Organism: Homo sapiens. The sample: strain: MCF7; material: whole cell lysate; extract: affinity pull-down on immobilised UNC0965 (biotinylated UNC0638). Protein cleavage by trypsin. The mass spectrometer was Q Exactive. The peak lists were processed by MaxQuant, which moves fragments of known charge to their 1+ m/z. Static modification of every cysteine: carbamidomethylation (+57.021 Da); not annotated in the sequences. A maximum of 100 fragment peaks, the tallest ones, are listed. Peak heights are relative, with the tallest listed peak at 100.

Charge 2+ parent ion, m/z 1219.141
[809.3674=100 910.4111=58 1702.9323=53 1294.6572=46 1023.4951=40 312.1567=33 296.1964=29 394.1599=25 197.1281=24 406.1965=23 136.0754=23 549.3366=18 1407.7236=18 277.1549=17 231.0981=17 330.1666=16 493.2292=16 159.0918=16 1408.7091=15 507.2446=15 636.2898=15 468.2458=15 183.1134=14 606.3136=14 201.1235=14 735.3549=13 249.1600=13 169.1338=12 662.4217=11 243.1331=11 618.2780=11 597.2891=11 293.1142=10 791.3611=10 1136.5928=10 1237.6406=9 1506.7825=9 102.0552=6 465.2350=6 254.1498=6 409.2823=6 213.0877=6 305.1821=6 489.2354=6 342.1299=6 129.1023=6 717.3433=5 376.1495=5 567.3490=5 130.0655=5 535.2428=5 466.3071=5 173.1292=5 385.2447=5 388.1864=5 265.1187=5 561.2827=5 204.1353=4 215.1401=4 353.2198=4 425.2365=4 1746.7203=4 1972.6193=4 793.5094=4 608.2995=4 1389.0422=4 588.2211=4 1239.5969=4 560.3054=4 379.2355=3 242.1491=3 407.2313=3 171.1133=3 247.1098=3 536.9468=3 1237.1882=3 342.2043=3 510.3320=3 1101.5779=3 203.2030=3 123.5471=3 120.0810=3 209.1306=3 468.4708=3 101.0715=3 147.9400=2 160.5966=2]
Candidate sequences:
1. VTEYLEPVVLGTIITPDEYTGK	99%
PTMs: none
Monoisotopic mass: 2436.2676 Da
Explained intensity: 81%
Bond coverage: 17 of 21
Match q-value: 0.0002
Protein: Translation factor GUF1, mitochondrial (GUF1, Q8N442)
Protein positions: 466-487
Organism: Homo sapiens
Observed mass: 2436.267 Da
Order not fixed by the main ion series: V1-T2, P7-V8, P16-D17, G21-K22
What each peak is:
| m/z | ion |
|---|---|
| 204.1353 | y2 |
| 305.1821 | y3 |
| 468.2458 | y4 |
| 597.2891 | y5 |
| 809.3674 | y7 |
| 910.4111 | y8 |
| 1023.4951 | y9 |
| 1136.5928 | y10 |
| 1237.6406 | y11 |
| 1294.6572 | y12 |
| 1407.7236 | y13 |
| 1506.7825 | y14 |
| 1702.9323 | y16 |
| 201.1235 | b2 |
| 330.1666 | b3 |
| 493.2292 | b4 |
| 606.3136 | b5 |
| 735.3549 | b6 |
| 129.1023 | y1-H2O |
| 791.3611 | y7-H2O |
| 183.1134 | b2-H2O |
| 312.1567 | b3-H2O |
| 717.3433 | b6-H2O |
| 173.1292 | a2 |
| 465.2350 | a4 |
| 169.1338 | int. PV-CO |
| 171.1133 | int. LG |
| 197.1281 | int. PV |
| 213.0877 | int. PD |
| 215.1401 | int. TI |
| 231.0981 | int. TE |
| 243.1331 | int. LE |
| 247.1098 | int. YT-H2O |
| 249.1600 | int. YL-CO |
| 265.1187 | int. YT |
| 277.1549 | int. YL |
| 293.1142 | int. EY |
| 296.1964 | int. PVV |
| 342.1299 | int. PDE |
| 376.1495 | int. TEY-H2O |
| 385.2447 | int. LGTI |
| 388.1864 | int. EYL-H2O |
| 394.1599 | int. TEY |
| 406.1965 | int. EYL |
| 409.2823 | int. PVVL |
| 425.2365 | int. EPVV |
| 507.2446 | int. TEYL |
| 535.2428 | int. EYLE |
| 567.3490 | int. PVVLGT |
| 102.0552 | imm E |
| 136.0754 | imm Y |